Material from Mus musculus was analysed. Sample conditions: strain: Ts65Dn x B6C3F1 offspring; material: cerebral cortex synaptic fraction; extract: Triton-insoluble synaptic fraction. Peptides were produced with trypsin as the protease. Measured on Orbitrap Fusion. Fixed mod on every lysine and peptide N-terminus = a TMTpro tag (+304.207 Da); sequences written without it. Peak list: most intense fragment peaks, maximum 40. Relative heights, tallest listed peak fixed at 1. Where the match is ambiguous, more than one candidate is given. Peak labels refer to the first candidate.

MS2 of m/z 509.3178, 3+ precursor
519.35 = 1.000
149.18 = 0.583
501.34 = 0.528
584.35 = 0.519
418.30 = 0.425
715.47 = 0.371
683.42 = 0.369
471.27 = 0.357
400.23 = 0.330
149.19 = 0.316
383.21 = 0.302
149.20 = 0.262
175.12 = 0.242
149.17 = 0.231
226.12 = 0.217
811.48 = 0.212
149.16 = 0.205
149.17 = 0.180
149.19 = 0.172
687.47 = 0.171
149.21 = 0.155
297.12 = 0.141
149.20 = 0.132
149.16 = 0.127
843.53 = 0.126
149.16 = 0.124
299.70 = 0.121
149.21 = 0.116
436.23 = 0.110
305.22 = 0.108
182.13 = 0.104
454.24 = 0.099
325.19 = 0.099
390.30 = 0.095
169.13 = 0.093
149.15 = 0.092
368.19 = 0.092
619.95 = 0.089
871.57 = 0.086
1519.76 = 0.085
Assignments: 175.12 = y1 +R, 400.23 = y3 +PQ, 471.27 = y4 +A, 584.35 = y5 +L, 683.42 = y6 +V, 811.48 = y7 +Q, 418.30 = b1 +L, 519.35 = b2 +T, 715.47 = b4 +PV, 843.53 = b5 +Q, 383.21 = y3-NH3, 454.24 = y4-NH3, 501.34 = b2-H2O, 390.30 = a1, 687.47 = a4, 226.12 = int(PQ), 325.19 = int(PVQ), 305.22 = cleaved tag
Call: LTPVQVLAPQR - 0.99
Chemical formula: C63[13C]7H121N17[15N]2O18; Monoisotopic mass: 1524.9313 Da; Precursor error: +0.2 ppm; Explained intensity: 61%; Bond coverage: 8 of 10; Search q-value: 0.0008; Taxon: Mus musculus